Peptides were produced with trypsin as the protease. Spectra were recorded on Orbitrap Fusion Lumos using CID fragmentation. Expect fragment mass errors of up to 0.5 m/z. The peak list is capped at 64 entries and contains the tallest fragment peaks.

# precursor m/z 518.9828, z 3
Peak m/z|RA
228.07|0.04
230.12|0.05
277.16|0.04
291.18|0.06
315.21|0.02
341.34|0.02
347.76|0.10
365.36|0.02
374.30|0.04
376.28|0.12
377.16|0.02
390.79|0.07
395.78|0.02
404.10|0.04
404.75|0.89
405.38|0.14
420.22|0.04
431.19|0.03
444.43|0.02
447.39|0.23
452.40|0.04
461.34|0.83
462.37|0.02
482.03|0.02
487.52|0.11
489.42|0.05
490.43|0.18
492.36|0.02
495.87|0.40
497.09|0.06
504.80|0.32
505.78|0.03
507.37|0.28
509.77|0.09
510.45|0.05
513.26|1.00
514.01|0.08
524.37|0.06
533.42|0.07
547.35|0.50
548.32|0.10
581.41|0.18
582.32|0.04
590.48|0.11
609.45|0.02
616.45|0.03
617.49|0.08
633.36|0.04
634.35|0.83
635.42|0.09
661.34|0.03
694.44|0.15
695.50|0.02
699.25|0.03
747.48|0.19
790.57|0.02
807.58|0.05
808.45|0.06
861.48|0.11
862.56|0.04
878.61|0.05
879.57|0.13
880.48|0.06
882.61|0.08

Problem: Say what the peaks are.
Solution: y1 = 376.28 | y2 = 490.43 | y3 = 547.35 | y4 = 634.35 | y5 = 747.48 | y5²⁺ = 374.30 | y6 = 861.48 | b2 = 444.43 | b3 = 581.41 | b4 = 694.44 | b4²⁺ = 347.76 | b5 = 808.45 | b5²⁺ = 404.75 | b6²⁺ = 461.34 | b7²⁺ = 504.80 | b8²⁺ = 533.42 | b9²⁺ = 590.48 | y4-H2O = 616.45 | b7-H2O²⁺ = 495.87 | a1 = 315.21 | precursor-H2O³⁺ = 513.26 | y1+i = 377.16 | y3+i = 548.32 | b3+i = 582.32 | y4+i = 635.42 | b4+i = 695.50 | y6+i = 862.56

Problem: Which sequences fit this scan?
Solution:
#1 [TMT6plex]-LTHLNLSGNK[TMT6plex] (0.99)

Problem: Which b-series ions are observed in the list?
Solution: b2, b3, b4, b5, b6, b7, b8 and b9.

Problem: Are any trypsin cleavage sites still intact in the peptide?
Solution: No missed cleavages.

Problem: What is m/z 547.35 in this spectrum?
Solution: m/z 547.35, ion y3, the last 3 residues (GNK), charge 1+.

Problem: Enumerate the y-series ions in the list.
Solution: y1, y2, y3, y4, y5 and y6.